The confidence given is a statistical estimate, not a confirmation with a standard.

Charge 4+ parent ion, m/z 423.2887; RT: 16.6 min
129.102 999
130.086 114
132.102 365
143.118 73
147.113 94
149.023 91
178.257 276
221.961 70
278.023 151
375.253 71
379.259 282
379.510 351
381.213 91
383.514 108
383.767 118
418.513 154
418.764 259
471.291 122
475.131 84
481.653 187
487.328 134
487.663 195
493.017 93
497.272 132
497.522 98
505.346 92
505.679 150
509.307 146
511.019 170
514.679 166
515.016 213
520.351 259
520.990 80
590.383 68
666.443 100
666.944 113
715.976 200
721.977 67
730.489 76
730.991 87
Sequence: KNKHKRKKVKLAVL (60%)
Precursor neutral mass: 1689.126 Da
Fragment assignments: y(1)+ (132.10) | b(12)+++ (487.33) | b(12)+++ M+1 (487.66) | b(13)+++ (520.35) | y(12)-NH3++ (715.98) | b(12)-NH3++ (721.98) | b(12)++ (730.49) | b(12)++ M+1 (730.99)

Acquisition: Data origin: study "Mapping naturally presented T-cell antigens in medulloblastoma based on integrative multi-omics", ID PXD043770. Species: Homo sapiens. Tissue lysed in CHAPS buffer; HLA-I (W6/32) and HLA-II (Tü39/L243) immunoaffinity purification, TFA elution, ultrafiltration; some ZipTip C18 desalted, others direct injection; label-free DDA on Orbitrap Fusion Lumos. The sample: material: brain tumor tissue; clinical group: medulloblastoma; extract: HLA class II immunoprecipitation (Tü39 and L243). The analysis was done without digesting the sample with a protease. Acquired on Orbitrap Fusion Lumos with HCD.